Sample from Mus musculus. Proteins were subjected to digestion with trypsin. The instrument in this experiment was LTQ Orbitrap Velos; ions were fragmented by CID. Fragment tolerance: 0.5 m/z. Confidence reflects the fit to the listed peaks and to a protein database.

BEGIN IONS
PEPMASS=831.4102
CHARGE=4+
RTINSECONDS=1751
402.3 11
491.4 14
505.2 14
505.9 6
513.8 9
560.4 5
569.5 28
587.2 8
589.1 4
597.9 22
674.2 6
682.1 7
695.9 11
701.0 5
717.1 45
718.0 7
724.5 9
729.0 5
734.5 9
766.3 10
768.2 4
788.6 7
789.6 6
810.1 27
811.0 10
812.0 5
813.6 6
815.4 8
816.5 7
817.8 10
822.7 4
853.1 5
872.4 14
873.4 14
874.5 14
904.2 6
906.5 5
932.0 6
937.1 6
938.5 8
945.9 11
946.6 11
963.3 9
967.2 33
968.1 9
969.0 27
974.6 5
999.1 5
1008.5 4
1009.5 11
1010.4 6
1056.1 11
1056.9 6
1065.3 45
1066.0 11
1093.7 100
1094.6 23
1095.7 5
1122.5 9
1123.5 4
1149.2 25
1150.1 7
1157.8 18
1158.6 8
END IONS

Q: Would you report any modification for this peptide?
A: Yep: a TMT 6/10/11-plex tag on the N-terminus.

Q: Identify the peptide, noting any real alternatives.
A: [TMT6plex]-GDQGPMGHQGPVGQEGEPGRPGSPGLPGMPGR
Confidence: 99%
Could also be: none

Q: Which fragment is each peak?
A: 402.3: b2; 505.2: b8++; 569.5: b9++; 587.2: b4; 597.9: b10++; 695.9: b12++; 717.1: y15++; 724.5: b13++; 734.5: b20+++; 788.6: b14++; 810.1: y17++; 815.4: b6; 817.8: y25+++; 872.4: b7; 938.5: y19++; 945.9: b17++; 967.2: y20++; 1009.5: b8; 1010.4: b8 13C; 1056.1: y22-H2O++; 1065.3: y22++; 1093.7: y23++; 1122.5: y12; 1123.5: y12 13C; 1157.8: y24++

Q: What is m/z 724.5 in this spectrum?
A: At m/z 724.5: b13++, corresponding to the first 13 residues (GDQGPMGHQGPVG), charge 2+.